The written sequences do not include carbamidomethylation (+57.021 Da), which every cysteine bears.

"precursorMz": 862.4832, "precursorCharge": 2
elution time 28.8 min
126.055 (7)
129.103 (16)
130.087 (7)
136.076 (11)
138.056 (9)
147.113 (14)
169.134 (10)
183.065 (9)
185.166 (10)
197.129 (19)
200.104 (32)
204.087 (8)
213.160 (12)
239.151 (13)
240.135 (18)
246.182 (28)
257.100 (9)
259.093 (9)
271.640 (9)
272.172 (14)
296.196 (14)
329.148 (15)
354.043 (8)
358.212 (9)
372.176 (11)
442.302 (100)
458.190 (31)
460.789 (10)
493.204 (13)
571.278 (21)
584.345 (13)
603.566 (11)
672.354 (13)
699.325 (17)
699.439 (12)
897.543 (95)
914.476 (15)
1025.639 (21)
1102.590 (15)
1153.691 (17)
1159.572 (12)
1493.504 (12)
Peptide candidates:
* AQEEIQKPTASVPVVK, probability 99%
PTMs: none
Chemical formula: C76H130N20O25
Calculated mass: 1722.9516 Da
Precursor error: +0.1 ppm
Share of listed intensity explained: 65%
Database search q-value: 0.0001
Precursor neutral mass: 1722.952 Da
Residues whose order the peaks leave open: A1-Q2, P8-T9, A10-V12, P13-V14
Fragment ions:
442.302  y4
897.543  y9
200.104  b2
458.190  b4
246.182  y2
1025.639  y10
571.278  b5
197.129  VP internal
699.325  b6
1153.691  y11
129.103  y1-H2O
329.148  b3
147.113  y1
296.196  VPV internal
699.439  y7
372.176  EEI internal
169.134  VP-CO internal
259.093  EE internal
130.087  y1-NH3

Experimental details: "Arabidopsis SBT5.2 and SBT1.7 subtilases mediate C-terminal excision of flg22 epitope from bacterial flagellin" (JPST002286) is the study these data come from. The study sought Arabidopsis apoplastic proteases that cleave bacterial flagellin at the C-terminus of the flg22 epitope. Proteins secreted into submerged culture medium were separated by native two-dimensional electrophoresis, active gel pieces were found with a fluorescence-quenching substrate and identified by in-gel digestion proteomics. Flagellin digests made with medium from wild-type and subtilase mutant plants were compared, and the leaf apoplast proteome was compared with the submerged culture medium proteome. Recorded for this sample: organism: Arabidopsis thaliana; strain: Columbia; material: submerged culture medium; genotype: wild type; medium: B5 liquid medium with 1% sucrose; extract: Lys-C/trypsin digest. Proteolysis was carried out with trypsin. Tandem mass spectra were obtained on Q Exactive by means of HCD fragmentation.